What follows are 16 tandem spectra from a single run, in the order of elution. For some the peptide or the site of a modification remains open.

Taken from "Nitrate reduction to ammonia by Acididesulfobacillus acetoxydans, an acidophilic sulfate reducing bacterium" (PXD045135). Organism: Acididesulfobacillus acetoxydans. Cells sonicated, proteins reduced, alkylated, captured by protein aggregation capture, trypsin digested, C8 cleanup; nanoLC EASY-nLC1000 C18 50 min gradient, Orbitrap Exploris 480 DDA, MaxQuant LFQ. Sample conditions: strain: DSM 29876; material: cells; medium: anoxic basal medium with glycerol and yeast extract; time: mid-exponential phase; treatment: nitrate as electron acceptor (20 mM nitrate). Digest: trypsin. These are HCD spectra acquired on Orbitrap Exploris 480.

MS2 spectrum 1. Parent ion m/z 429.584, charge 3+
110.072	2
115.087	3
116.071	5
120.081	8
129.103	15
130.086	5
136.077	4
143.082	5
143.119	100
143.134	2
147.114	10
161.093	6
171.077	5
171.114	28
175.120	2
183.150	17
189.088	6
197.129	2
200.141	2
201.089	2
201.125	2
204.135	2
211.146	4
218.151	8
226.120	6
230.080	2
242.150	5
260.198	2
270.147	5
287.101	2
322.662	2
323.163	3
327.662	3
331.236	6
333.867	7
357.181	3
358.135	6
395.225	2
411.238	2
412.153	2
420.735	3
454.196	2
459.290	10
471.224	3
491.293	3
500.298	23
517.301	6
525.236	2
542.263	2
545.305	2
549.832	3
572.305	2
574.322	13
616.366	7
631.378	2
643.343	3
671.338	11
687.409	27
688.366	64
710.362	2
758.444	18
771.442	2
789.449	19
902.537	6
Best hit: STVPIGTGDKIAK
Estimated confidence: 99%
Calculated monoisotopic mass: 1285.7242 Da | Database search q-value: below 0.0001 | Observed mass: 1285.730 Da
Assignments:
129.10: y1-H2O
130.09: y1-NH3
147.11: y1
161.09: a2
171.08: b2-H2O
189.09: b2
200.14: y2-H2O
201.13: y2-NH3
218.15: y2
270.15: b3-H2O
331.24: y3
333.87: y10^3
395.23: y8^2
491.29: y10-H2O^2
500.30: y10^2
549.83: y11^2
631.38: y6
771.44: y8-H2O
789.45: y8
902.54: y9

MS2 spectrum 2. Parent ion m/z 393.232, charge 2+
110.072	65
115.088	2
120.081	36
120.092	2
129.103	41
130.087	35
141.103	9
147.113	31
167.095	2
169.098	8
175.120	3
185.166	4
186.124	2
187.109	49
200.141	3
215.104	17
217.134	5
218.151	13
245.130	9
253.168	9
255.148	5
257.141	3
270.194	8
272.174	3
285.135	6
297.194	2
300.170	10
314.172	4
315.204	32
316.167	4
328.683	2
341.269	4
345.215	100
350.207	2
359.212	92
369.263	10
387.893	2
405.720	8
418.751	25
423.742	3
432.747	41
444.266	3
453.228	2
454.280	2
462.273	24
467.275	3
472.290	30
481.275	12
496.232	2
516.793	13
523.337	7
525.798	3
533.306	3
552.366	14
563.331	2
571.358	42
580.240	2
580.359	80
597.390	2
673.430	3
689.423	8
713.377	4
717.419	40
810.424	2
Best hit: DVVLSPR
Estimated confidence: 90%
Calculated monoisotopic mass: 784.4443 Da | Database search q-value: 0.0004 | Observed mass: 784.449 Da
Assignments:
175.12: y1
187.11: a2
215.10: b2
255.15: y2-NH3
272.17: y2
314.17: b3
454.28: y4-H2O
472.29: y4
571.36: y5
Likely co-fragmented peptide: IRVPGGHFPAK (3+), giving y1 147.11, y2 218.15, b2 270.19, y3 315.20, b3 369.26, y4 462.27, b5 523.34, b6 580.36, y7 713.38, b7 717.42, y8 810.42

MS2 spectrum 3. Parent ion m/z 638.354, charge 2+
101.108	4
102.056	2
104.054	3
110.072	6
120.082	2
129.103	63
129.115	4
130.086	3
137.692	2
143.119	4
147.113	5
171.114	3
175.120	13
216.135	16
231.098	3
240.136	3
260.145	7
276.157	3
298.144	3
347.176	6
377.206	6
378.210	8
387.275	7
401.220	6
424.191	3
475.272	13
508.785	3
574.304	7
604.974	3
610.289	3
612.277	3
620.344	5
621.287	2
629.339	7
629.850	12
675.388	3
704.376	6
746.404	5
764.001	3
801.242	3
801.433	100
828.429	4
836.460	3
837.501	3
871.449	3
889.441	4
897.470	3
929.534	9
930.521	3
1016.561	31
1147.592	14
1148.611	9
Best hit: KMSKPAMDVLR
Estimated confidence: 99%
Calculated monoisotopic mass: 1274.6839 Da | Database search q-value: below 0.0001 | Observed mass: 1274.693 Da
Assignments:
101.11: a1
104.05: imm(M)
129.12: imm(R)
175.12: y1
216.14: int(SK)
260.15: b2
347.18: b3
387.28: y3
401.22: y7^2
475.27: b4
508.79: y9^2
574.30: y10^2
629.34: precursor-H2O^2
704.38: y6
801.43: y7
889.44: b8
929.53: y8
1016.56: y9
1147.59: y10

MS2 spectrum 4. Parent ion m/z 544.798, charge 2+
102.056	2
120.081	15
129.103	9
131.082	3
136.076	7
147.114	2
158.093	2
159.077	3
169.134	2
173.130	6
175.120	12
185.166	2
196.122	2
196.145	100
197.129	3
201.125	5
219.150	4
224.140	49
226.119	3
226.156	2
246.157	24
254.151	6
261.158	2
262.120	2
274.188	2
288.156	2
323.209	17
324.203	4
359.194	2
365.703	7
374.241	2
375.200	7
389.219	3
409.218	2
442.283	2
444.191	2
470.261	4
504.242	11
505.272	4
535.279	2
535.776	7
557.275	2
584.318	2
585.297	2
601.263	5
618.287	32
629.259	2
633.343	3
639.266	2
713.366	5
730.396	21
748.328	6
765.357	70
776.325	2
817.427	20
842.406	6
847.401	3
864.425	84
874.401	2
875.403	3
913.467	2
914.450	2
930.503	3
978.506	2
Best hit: ASISPQMLNK
Estimated confidence: 90%
Calculated monoisotopic mass: 1087.5696 Da | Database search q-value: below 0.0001 | Observed mass: 1087.581 Da
Assignments:
129.10: y1-H2O
131.08: a2
147.11: y1
159.08: b2
254.15: b3-H2O
261.16: y2
359.19: b4
365.70: y6^2
374.24: y3
409.22: y7^2
633.34: y5
713.37: y6-NH3
730.40: y6
817.43: y7
930.50: y8

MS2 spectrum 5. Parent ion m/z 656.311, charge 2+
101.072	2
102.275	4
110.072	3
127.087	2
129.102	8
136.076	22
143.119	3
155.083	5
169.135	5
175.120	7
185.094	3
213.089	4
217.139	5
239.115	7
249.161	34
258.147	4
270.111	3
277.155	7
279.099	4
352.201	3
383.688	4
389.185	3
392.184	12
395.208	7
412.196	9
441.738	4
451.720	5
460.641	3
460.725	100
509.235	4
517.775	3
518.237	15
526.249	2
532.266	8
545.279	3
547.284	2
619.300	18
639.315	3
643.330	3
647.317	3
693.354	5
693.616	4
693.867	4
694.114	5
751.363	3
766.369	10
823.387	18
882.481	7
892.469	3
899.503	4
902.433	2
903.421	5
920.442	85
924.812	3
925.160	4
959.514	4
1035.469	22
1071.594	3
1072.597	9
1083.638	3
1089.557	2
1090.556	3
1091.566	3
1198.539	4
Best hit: LYDPGFSHGYR
Estimated confidence: 99%
Calculated monoisotopic mass: 1310.6044 Da | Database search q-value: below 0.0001 | Observed mass: 1310.607 Da
Assignments:
110.07: imm(H)
127.09: int(PG-CO)
136.08: imm(Y)
155.08: int(PG)
175.12: y1
185.09: int(DP-CO)
213.09: int(DP)
249.16: a2
270.11: int(DPG)
277.16: b2
279.10: int(YD)
383.69: y6^2
389.19: int(PGFS)
392.18: b3
395.21: y3
412.20: y7^2
451.72: y8-H2O^2
460.73: y8^2
509.24: y9-H2O^2
518.24: y9^2
532.27: y4
619.30: y5
766.37: y6
823.39: y7
902.43: y8-H2O
903.42: y8-NH3
920.44: y8
1035.47: y9
1198.54: y10

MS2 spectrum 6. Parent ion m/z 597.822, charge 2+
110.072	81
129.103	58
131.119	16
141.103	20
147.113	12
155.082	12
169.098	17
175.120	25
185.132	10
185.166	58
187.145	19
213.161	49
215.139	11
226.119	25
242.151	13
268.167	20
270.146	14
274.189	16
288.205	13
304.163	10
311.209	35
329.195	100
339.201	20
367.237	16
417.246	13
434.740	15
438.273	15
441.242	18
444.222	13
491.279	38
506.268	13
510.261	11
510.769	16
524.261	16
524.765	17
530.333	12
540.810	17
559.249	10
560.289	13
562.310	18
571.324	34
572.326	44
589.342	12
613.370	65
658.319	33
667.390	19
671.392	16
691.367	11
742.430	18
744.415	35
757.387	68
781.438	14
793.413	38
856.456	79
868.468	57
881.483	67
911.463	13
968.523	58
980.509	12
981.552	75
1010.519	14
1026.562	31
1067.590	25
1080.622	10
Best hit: ALEHMPVELR
Estimated confidence: 99%
Calculated monoisotopic mass: 1193.6227 Da | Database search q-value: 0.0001 | Observed mass: 1193.629 Da
Assignments:
110.07: imm(H)
175.12: y1
185.13: b2
288.21: y2
417.25: y3
441.24: y7^2
510.77: b9^2
562.31: y9^2
613.37: y5
744.42: y6
881.48: y7
1010.52: y8
Likely co-fragmented peptide: IVISNHILRE (2+), giving b2 213.16, y2 304.16, y4 530.33, y6 781.44, y7 868.47, y8 981.55, y9 1080.62

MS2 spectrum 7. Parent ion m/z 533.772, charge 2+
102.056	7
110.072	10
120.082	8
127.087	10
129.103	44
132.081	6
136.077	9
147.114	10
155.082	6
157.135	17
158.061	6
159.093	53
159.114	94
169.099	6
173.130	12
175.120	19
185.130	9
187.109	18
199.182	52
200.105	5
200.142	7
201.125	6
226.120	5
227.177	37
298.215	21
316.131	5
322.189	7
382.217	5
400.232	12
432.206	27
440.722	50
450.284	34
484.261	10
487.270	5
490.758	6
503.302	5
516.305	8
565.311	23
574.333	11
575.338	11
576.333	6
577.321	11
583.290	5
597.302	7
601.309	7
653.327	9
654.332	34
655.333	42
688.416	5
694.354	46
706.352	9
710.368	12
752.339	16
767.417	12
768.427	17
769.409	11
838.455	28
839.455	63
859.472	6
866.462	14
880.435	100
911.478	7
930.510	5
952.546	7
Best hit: SVWEDFRK
Estimated confidence: 99%
Calculated monoisotopic mass: 1065.5243 Da | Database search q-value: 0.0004 | Observed mass: 1065.529 Da
Assignments:
102.06: imm(E)
120.08: imm(F)
129.10: y1-H2O
147.11: y1
159.09: imm(W)
159.11: a2
169.10: b2-H2O
187.11: b2
432.21: y6-NH3^2
440.72: y6^2
450.28: y3
565.31: y4
694.35: y5
880.44: y6

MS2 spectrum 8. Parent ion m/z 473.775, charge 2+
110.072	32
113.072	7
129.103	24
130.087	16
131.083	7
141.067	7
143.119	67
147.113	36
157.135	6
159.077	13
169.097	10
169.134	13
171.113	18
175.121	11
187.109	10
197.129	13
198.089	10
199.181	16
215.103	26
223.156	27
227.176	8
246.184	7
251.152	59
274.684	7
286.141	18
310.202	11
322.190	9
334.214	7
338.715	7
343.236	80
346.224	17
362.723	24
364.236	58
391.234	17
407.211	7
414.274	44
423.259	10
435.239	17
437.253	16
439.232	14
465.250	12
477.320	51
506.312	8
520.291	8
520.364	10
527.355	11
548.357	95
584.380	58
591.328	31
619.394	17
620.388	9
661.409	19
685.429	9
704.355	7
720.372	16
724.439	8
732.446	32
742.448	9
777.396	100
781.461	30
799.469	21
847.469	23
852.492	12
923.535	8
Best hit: VDALIYPR
Estimated confidence: 90%
Calculated monoisotopic mass: 945.5284 Da | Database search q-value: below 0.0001 | Observed mass: 945.535 Da
Assignments:
175.12: y1
187.11: a2
215.10: b2
286.14: b3
435.24: y3
661.41: y5
732.45: y6
847.47: y7
Likely co-fragmented peptide: HLIIAAGGTGLAPVK (3+), giving y1 147.11, y2 246.18, b2 251.15, y3 343.24, b3 364.24, y4 414.27, b4 477.32, b5 548.36, y6 584.38, b6 619.39, y7 685.43, y8 742.45, y9 799.47

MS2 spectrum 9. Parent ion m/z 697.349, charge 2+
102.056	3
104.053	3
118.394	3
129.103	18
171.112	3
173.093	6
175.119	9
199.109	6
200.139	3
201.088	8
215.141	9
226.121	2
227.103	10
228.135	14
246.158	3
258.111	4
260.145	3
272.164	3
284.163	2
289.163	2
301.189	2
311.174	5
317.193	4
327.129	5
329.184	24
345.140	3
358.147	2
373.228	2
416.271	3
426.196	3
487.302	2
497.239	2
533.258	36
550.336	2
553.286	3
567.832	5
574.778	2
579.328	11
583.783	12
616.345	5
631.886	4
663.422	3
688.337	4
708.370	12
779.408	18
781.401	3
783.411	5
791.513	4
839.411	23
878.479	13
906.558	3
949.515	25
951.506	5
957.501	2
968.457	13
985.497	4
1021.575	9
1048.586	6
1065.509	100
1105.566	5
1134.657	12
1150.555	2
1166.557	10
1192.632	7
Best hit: GGITPEMEYVAAR
Estimated confidence: 99%
Calculated monoisotopic mass: 1392.6708 Da | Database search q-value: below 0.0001 | Observed mass: 1392.683 Da
Assignments:
102.06: imm(E)
104.05: imm(M)
171.11: int(GI)
175.12: y1
199.11: int(TP)
200.14: a3
215.14: int(IT)
227.10: int(PE)
228.14: b3
246.16: y2
272.16: int(GIT)
301.19: a4
311.17: b4-H2O
317.19: y3
329.18: b4
358.15: int(PEM)
533.26: y9^2
574.78: y10-H2O^2
579.33: y5
583.78: y10^2
688.34: precursor-H2O^2
708.37: y6
839.41: y7
968.46: y8
1065.51: y9
1166.56: y10
Likely co-fragmented peptide: AEGSVAVYEQALR (2+), giving b2 201.09, b3 258.11, b4 345.14, y4 487.30, y5 616.35, y6 779.41, y7 878.48, y8 949.52, y9 1048.59, y11 1192.63

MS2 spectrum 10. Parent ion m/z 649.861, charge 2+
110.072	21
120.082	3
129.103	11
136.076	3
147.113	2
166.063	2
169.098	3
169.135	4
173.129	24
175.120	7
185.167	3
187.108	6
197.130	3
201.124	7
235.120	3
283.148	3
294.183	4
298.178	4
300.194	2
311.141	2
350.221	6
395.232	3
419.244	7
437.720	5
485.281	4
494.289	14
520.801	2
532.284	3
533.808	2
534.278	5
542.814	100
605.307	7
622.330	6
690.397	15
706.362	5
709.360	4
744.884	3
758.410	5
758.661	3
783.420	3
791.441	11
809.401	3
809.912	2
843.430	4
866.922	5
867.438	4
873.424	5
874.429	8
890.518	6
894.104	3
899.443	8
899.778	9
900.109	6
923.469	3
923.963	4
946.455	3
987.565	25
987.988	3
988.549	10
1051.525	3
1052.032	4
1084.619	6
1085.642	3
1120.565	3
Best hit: DVPPVTPYAALR
Estimated confidence: 99%
Calculated monoisotopic mass: 1297.7030 Da | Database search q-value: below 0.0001 | Observed mass: 1297.707 Da
Assignments:
136.08: imm(Y)
169.14: int(VP-CO)
173.13: int(VT-CO)
175.12: y1
187.11: a2
197.13: int(VP)
201.12: int(VT)
294.18: int(VPP)
298.18: int(PVT)
395.23: int(PPVT)
485.28: y9-H2O^2
494.29: y9^2
533.81: y10-H2O^2
542.81: y10^2
690.40: y6
791.44: y7
890.52: y8
987.57: y9
1084.62: y10

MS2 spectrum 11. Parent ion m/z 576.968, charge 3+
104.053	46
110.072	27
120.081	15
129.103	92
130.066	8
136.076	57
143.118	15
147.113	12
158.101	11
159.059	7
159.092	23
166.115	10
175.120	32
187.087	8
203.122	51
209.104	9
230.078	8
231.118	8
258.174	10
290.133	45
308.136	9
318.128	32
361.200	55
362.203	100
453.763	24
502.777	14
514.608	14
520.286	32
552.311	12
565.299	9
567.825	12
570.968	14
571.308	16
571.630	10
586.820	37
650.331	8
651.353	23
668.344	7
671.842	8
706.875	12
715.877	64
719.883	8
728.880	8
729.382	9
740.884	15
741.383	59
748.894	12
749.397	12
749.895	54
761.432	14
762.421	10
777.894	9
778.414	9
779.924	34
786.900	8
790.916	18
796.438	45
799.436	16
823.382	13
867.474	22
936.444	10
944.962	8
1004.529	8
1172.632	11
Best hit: MVSSFRDVYELARR
Estimated confidence: 90%
Calculated monoisotopic mass: 1727.8777 Da | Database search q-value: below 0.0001 | Observed mass: 1727.882 Da
Assignments:
104.05: imm(M)
120.08: imm(F)
136.08: imm(Y)
166.12: y2^2
175.12: y1
203.12: a2
231.12: b2
258.17: y4^2
453.76: y7^2
570.97: precursor-H2O^3
740.88: y12-H2O^2
741.38: y12-NH3^2
749.90: y12^2
777.89: b13^2
790.92: y13-NH3^2
799.44: y13^2
823.38: b7
1004.53: y8-NH3

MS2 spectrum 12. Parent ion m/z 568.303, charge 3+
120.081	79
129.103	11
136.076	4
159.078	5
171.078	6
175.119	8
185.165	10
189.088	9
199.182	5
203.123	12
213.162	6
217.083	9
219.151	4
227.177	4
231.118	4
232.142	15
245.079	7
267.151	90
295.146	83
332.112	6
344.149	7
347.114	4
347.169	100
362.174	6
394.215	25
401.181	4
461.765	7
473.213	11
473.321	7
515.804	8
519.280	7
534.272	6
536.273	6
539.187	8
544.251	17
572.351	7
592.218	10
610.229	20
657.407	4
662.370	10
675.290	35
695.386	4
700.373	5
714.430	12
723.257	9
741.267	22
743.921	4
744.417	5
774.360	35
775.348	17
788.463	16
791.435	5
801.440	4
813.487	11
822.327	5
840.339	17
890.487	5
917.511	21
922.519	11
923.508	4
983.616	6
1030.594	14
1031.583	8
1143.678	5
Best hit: TDDEVIIESEVGKIR
Estimated confidence: 90%
Calculated monoisotopic mass: 1701.8785 Da | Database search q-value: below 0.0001 | Observed mass: 1701.887 Da
Assignments:
175.12: y1
189.09: a2
217.08: b2
332.11: b3
473.32: y4
515.80: y9^2
572.35: y10^2
743.92: y13^2
744.42: y13^2 M+1
788.46: y7
801.44: y14^2
917.51: y8
1030.59: y9
1143.68: y10

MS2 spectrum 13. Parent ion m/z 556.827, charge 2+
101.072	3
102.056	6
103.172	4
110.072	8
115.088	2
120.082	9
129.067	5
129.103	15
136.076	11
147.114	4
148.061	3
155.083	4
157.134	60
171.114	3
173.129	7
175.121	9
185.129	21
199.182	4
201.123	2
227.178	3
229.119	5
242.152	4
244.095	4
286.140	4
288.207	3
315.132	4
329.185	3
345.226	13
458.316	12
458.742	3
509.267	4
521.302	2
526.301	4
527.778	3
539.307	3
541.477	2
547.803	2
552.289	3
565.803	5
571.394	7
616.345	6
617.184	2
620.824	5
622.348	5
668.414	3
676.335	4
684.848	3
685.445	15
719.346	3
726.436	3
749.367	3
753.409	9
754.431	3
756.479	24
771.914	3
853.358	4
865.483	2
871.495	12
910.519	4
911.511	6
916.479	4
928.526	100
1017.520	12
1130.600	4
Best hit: ALGDANLLGLR
Estimated confidence: 99%
Calculated monoisotopic mass: 1111.6350 Da | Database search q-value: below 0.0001 | Observed mass: 1111.639 Da
Assignments:
157.13: a2
171.11: int(LG)
175.12: y1
185.13: b2
199.18: int(LL-CO)
227.18: int(LL)
242.15: b3
244.10: int(GDA)
286.14: int(LGD)
288.21: y2
345.23: y3
458.32: y4
521.30: y10^2
571.39: y5
668.41: y6-NH3
685.45: y6
756.48: y7
871.50: y8
910.52: y9-H2O
911.51: y9-NH3
928.53: y9
Likely co-fragmented peptide: AGADLLITYHALDAAR (3+), giving b2 129.07, b4 315.13, y6 616.35, y7 753.41, y9 1017.52, y10 1130.60

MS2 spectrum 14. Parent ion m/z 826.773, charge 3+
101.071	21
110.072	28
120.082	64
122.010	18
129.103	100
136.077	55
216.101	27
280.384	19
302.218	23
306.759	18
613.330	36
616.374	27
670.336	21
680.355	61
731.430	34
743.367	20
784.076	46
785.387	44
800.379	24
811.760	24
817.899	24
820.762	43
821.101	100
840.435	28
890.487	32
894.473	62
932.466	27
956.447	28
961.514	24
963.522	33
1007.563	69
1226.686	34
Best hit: ERVIDESDALTNKLYDEIRAK
Estimated confidence: 60%
Observed mass: 2477.297 Da
Assignments:
129.10: y1-H2O
136.08: imm(Y)
613.33: b5
616.37: y5
820.76: precursor-H2O^3
821.10: precursor-NH3^3
894.47: y7
1007.56: y8

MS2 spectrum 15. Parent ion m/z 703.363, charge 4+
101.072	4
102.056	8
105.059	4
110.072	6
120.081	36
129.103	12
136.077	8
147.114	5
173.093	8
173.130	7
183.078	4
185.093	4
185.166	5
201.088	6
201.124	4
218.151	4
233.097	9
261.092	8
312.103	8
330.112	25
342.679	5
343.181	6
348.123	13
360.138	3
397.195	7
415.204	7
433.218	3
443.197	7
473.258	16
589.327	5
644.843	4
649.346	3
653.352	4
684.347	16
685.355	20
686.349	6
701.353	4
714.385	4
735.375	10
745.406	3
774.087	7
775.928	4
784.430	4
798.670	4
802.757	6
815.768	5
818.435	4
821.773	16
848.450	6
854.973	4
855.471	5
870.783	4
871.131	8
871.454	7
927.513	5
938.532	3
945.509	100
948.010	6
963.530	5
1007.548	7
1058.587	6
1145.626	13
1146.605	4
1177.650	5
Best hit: EAFGSDSLEGKTVAIQGLGHVGYYLAK
Estimated confidence: 90%
Calculated monoisotopic mass: 2809.4287 Da | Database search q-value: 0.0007 | Observed mass: 2809.423 Da
Assignments:
101.07: imm(Q)
102.06: a1
110.07: imm(H)
120.08: imm(F)
129.10: y1-H2O
136.08: imm(Y)
147.11: y1
173.09: a2
183.08: b2-H2O
201.09: b2
201.12: y2-NH3
218.15: y2
589.33: y11^2
644.84: y12-NH3^2
653.35: y12^2
714.39: y6
745.41: y14^2
802.76: y23^3
821.77: y24^3
870.78: y25^3
1007.55: y9
1177.65: y11
Likely co-fragmented peptide: EMSIPLSVDTWK (2+), giving b2 261.09, b3 348.12, y6 735.38, y8 945.51, y10 1145.63

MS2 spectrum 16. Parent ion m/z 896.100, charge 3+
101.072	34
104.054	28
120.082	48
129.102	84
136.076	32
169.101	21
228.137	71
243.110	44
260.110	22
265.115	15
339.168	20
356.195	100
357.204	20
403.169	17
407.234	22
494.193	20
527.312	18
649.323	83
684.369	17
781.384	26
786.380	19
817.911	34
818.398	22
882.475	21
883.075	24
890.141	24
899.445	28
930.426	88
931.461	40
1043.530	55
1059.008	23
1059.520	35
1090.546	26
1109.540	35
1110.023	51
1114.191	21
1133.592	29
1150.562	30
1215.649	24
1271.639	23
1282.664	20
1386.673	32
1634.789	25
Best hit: INQITTSMYTFDDILGSHPEFEK
Estimated confidence: 90%
Calculated monoisotopic mass: 2685.2632 Da | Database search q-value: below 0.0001 | Observed mass: 2685.278 Da
Assignments:
101.07: imm(Q)
104.05: imm(M)
120.08: imm(F)
129.10: y1-H2O
136.08: imm(Y)
228.14: b2
243.11: int(NQ)
339.17: b3-NH3
356.20: b3
649.32: y5
786.38: y6
817.91: y14^2
899.45: y15^2
930.43: y8
1043.53: y9
1059.01: b19-H2O^2
1059.52: b19-NH3^2
1271.64: y11
1386.67: y12
1634.79: y14